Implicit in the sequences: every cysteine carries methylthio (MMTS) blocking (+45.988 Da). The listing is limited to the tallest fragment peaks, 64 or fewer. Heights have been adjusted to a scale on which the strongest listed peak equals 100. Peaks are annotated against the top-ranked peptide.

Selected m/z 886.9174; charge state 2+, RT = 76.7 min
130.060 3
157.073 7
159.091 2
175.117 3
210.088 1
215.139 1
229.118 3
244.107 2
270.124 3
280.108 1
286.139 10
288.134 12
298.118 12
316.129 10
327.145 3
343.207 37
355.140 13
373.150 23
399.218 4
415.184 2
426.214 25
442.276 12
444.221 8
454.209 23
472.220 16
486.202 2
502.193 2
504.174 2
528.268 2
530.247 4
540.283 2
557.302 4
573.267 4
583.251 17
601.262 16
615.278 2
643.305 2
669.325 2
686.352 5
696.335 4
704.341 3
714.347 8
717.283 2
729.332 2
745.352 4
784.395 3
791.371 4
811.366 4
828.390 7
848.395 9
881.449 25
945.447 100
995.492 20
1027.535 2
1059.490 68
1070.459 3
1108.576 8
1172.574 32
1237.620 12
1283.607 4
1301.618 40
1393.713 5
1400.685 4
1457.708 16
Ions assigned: 945.447 [y9]; 1059.490 [y10]; 1301.618 [y12]; 343.207 [y3]; 1172.574 [y11]; 881.449 [y9-64]; 373.150 [b3]; 454.209 [b4-18]; 995.492 [y10-64]; 583.251 [b5-18]; 601.262 [b5]; 1457.708 [y14]; 472.220 [b4]; 355.140 [b3-18]; 298.118 [b2-18]; 288.134 [a2]; 442.276 [y4]; 1237.620 [y12-64]; 286.139 [internal-GVE]; 316.129 [b2]; 848.395 [y8]; 714.347 [b6]; 1108.576 [y11-64]; 828.390 [b7]; 686.352 [a6]; 1393.713 [y14-64]; 791.371 [y7]; 557.302 [y5]; 530.247 [y10^2+]; 573.267 [a5]; 1400.685 [y13]; 1283.607 [y12-18]; 811.366 [b7-17]; 696.335 [b6-18]; 229.118 [internal-VE]; 704.341 [y6]; 175.117 [y1]; 784.395 [y8-64]; 504.174 [internal-PGSM[Oxidation]D]; 244.107 [internal-WG]; 540.283 [y5-17]; 159.091 [immonium W]
Best candidate: EWGVEINPGSM[Oxidation]DVPAR
Conf.: secure
Mods: oxidation on M11; Calculated mass: 1771.8199 Da; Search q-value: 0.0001; Precursor neutral mass: 1771.820 Da; Stretches of unproven order: E1-W2, P14-A15

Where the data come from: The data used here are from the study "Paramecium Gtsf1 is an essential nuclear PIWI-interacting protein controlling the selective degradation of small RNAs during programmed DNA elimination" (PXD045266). The sample derives from Paramecium triaurelia. Sample conditions: strain: 51; material: whole cells; time: about 1.5 h before onset of autogamy; extract: anti-FLAG immunoprecipitation. The protease here was trypsin. Tandem mass spectra were obtained on LTQ Orbitrap Elite.